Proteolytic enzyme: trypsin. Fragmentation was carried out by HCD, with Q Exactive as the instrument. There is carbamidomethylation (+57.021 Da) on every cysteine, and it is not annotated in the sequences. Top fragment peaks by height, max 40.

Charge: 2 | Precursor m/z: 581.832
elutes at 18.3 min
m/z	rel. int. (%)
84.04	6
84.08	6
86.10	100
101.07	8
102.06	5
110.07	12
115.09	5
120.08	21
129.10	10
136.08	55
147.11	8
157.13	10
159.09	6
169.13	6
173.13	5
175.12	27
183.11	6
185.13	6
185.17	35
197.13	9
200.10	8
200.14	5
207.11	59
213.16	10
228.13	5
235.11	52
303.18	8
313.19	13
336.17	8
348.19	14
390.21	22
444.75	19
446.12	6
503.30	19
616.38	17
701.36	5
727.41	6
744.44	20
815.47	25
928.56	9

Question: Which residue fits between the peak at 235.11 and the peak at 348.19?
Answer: They sit 113.08 apart, and that matches leucine or isoleucine (L/I) (residue mass 113.08).

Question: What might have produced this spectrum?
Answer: AYLAQLISQR
Assignment confidence: 99%

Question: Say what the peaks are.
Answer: imm. L/I 86.10, a2 207.11, imm. Y 136.08, b2 235.11, y1 175.12, y7 815.47, y3 390.21, y6 744.44, y4 503.30, y5 616.38, b3 348.19, internal LAQ 313.19, internal LA-28 157.13, y8 928.56, internal AQ 200.10, y2 303.18, imm. Q 101.07, internal LA 185.13, y6-17 727.41, imm. Q-17 84.04

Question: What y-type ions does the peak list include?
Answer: y1, y2, y3, y4, y5, y6, y7 and y8.

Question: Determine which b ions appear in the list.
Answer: b2 and b3.

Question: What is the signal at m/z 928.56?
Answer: m/z 928.56 = y8; the last 8 residues (LAQLISQR), charge 1+.

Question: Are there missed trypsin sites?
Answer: No, none.